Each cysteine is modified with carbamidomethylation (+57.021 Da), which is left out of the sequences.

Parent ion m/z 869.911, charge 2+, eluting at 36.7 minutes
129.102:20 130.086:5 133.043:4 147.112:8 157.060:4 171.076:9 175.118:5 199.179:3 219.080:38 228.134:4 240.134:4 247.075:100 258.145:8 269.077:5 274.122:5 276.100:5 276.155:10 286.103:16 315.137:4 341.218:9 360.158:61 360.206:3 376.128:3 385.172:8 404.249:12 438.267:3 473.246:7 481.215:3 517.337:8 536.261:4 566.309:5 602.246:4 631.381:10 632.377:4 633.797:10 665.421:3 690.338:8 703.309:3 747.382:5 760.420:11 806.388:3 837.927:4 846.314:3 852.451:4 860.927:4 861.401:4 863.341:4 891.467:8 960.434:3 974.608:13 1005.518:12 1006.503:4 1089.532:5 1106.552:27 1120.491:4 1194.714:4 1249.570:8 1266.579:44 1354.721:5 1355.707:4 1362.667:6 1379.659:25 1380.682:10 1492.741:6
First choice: DMLLCTNMENLKEK
ID confidence: very strong
Lower-ranked matches: none in contention
PTMs: only the fixed ones | Formula: C71H123N19O25S3 | Calculated mass: 1737.8100 Da | Matched intensity: 71% | Residues the ladder does not order: D1-M2
Fragment annotation: 129.102 = y1-H2O, 130.086 = y1-NH3, 133.043 = C(cam) immonium, 147.112 = y1, 219.080 = a2, 228.134 = int(NL), 247.075 = b2, 258.145 = y2-H2O, 274.122 = int(LC), 276.155 = y2, 360.158 = b3, 376.128 = int(CTN), 404.249 = y3, 473.246 = b4, 517.337 = y4, 631.381 = y5, 633.797 = y10^2, 690.338 = y11^2, 760.420 = y6, 861.401 = precursor-NH3^2, 891.467 = y7, 1005.518 = y8, 1089.532 = y9-NH3, 1106.552 = y9, 1249.570 = y10-NH3, 1266.579 = y10, 1379.659 = y11, 1492.741 = y12

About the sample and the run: Fragmented using HCD. Material: synthetic peptides.